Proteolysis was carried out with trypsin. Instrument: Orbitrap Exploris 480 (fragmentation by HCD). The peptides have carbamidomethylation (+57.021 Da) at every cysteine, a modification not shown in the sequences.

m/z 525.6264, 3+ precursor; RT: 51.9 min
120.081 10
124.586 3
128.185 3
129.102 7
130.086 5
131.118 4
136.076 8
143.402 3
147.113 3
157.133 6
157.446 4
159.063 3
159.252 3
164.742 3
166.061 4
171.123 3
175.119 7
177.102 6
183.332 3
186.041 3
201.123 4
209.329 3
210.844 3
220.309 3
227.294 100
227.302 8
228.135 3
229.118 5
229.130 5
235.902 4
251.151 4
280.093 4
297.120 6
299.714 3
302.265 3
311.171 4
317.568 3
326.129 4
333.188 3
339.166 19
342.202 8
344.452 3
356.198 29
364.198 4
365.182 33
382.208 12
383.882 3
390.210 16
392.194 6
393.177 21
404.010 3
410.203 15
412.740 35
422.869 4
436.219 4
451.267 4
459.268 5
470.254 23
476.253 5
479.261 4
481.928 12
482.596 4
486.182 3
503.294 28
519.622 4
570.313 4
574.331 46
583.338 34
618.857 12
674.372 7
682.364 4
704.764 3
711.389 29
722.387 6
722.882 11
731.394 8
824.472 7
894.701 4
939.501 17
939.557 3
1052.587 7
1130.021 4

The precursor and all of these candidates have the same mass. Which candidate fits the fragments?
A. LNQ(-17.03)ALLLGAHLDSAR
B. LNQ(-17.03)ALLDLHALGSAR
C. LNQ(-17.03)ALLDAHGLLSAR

B, peptide LNQ(-17.03)ALLDLHALGSAR. The b and y ions that match come to 12 for A, 19 for B and 14 for C.

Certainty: fairly confident, 90%
Annotation:
y1+	175.119
y3+	333.188
y4+	390.210
y5+	503.294
y6+	574.331
y7+	711.389
y7++	356.198
y8+	824.472
y8++	412.740
y9+	939.501
y9++	470.254
y10+	1052.587
y11++	583.338
y12++	618.857
y13++	674.372
y14++	731.394
b2+	228.135
b3+	339.166
b4+	410.203
y2-NH3+	229.130
y14-H2O++	722.387
y14-NH3++	722.882
b4-H2O+	392.194
b4-NH3+	393.177
a3+	311.171
a4+	382.208
prec-H2O+++	519.622
internal LD-CO	201.123
internal LD	229.118
internal LH	251.151
internal NQ(-17.03)A	297.120
internal LLD	342.202
internal LDLH	479.261